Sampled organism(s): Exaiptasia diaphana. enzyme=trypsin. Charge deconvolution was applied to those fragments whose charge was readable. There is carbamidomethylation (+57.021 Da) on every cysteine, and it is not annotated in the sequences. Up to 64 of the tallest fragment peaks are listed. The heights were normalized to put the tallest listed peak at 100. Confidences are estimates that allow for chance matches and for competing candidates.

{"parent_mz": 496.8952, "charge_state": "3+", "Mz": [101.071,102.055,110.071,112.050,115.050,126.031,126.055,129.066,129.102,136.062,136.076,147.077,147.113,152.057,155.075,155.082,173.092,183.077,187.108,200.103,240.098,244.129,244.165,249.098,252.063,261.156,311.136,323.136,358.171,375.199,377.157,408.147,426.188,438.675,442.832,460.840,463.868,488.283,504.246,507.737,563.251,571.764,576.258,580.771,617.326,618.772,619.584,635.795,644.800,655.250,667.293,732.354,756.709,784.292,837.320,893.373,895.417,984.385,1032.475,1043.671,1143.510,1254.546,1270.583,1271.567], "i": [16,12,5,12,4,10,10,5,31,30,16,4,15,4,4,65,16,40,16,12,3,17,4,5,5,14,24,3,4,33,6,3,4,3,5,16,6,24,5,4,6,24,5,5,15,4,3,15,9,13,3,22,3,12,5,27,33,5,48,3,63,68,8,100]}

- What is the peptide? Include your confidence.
  EAQQHYDEINNK, probability 0.99

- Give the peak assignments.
  y10-NH3 at 1271.567; y9-NH3 at 1143.510; y8 at 1032.475; b2-H2O at 183.077; y7 at 895.417; y3 at 375.199; y1-H2O at 129.102; y9-H2O++ at 571.764; y4 at 488.283; b3-H2O at 311.136; y6 at 732.354; y2-NH3 at 244.129; Q immonium at 101.071; Y immonium at 136.076; a2 at 173.092; y5 at 617.326; y10-H2O++ at 635.795; y1 at 147.113; y2 at 261.156; a1 at 102.055; internal AQ at 200.103; y10++ at 644.800; y10-H2O at 1270.583; H immonium at 110.071; y9++ at 580.771; b5-H2O at 576.258; y8-H2O++ at 507.737; y3-NH3 at 358.171